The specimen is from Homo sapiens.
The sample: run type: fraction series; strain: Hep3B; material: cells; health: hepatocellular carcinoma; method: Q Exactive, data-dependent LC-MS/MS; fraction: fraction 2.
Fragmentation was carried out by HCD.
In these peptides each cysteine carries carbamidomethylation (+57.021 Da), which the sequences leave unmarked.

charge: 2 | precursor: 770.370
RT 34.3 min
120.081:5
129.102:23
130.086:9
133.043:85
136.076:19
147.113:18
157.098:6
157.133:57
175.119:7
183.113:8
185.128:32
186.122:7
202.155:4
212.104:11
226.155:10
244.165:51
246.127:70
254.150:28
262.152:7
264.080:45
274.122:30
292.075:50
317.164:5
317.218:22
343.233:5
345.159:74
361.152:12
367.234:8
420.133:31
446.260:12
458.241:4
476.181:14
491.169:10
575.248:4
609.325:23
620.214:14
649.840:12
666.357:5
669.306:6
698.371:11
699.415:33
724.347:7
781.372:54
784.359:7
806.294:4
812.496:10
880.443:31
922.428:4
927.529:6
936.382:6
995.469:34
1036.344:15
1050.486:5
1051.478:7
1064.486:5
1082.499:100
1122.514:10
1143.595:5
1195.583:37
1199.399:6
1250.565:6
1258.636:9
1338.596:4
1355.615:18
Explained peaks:
1082.499: y10
133.043: imm C(cam)
345.159: b3
246.127: internal-IC-CO
157.133: a2
781.372: y7
1195.583: y11
995.469: y9
185.128: b2
880.443: y8
274.122: internal-IC
609.325: y5
129.102: y1-H2O
317.218: y3
136.076: imm Y
1355.615: y12
147.113: y1
476.181: internal-CLSD
446.260: y4
361.152: internal-CLS
130.086: y1-NH3
724.347: y6
669.306: y12-H2O^2
157.098: internal-VG
1064.486: y10-H2O
317.164: a3
458.241: b4
1338.596: y12-NH3
Peptide: AICLSDVGDYEGIK (99%)
Mods: only the fixed ones
Chemical formula: C66H106N16O24S
Monoisotopic mass: 1538.7287 Da
Matched intensity: 63%
Backbone bonds with an ion: 11 of 13
Source protein: Regulator of microtubule dynamics protein 1 (RMDN1, Q96DB5)
Residues: 168-181
Taxon: Homo sapiens
Observed mass: 1538.725 Da